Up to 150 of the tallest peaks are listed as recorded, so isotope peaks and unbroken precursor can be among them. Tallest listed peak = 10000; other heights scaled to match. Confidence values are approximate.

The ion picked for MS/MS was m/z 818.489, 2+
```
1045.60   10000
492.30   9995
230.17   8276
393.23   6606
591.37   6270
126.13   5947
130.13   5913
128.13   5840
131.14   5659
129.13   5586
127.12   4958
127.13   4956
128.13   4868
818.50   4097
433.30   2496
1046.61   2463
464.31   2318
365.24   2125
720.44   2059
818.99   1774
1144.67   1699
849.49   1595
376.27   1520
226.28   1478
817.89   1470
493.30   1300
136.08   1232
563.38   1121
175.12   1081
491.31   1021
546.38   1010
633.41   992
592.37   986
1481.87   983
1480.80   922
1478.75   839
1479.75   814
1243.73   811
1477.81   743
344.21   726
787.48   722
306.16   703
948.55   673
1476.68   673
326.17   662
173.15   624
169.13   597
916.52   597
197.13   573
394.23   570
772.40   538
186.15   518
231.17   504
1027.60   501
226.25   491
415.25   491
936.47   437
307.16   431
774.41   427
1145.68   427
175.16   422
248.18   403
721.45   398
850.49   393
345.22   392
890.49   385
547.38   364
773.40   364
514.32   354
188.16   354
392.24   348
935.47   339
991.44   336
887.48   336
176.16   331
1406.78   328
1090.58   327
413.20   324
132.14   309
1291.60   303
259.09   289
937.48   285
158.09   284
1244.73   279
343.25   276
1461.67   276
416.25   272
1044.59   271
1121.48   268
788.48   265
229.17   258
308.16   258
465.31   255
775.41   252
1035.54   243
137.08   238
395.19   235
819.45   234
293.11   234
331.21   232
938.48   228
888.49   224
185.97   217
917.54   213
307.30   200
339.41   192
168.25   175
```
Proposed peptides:
* (tmt)-YVVPVESSLGK(tmt), probability 99%
Modified residues: a TMT 6/10/11-plex tag on the N-terminus and a TMT 6/10/11-plex tag on K11
Explained intensity: 79%
Bond coverage: 10 of 10
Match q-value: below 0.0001
Precursor neutral mass: 1634.963 Da
Stretches of unproven order: none
Marked peaks: 126.13 -> reporter ion | 127.12 -> reporter ion | 127.13 -> reporter ion | 128.13 -> reporter ion | 128.13 -> reporter ion | 129.13 -> reporter ion | 130.13 -> reporter ion | 131.14 -> reporter ion | 132.14 -> reporter ion iso1 | 136.08 -> imm Y | 137.08 -> imm Y iso1 | 169.13 -> int VP-CO | 197.13 -> int VP | 230.17 -> whole tag | 231.17 -> whole tag iso1 | 308.16 -> int PVE-H2O | 326.17 -> int PVE | 365.24 -> a1 | 376.27 -> y1 | 393.23 -> b1 | 394.23 -> b1 iso1 | 413.20 -> int PVES | 433.30 -> y2 | 464.31 -> a2 | 465.31 -> a2 iso1 | 492.30 -> b2 | 493.30 -> b2 iso1 | 546.38 -> y3 | 547.38 -> y3 iso1 | 563.38 -> a3 | 591.37 -> b3 | 592.37 -> b3 iso1 | 633.41 -> y4 | 720.44 -> y5 | 721.45 -> y5 iso1 | 787.48 -> b5 | 788.48 -> b5 iso1 | 849.49 -> y6 | 850.49 -> y6 iso1 | 916.52 -> b6 | 948.55 -> y7 | 1027.60 -> y8-H2O | 1045.60 -> y8 | 1046.61 -> y8 iso1 | 1090.58 -> b8 | 1144.67 -> y9 | 1145.68 -> y9 iso1 | 1243.73 -> y10 | 1244.73 -> y10 iso1

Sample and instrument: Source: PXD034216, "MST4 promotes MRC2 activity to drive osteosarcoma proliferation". The sample originates from Homo sapiens. Conditions of this sample: strain: SaOS-2; material: osteosarcoma cells; tmt mix: MST4 overexpression and empty vector control, three replicates each. Proteins were subjected to digestion with trypsin. Run on Orbitrap Fusion, fragmented with HCD.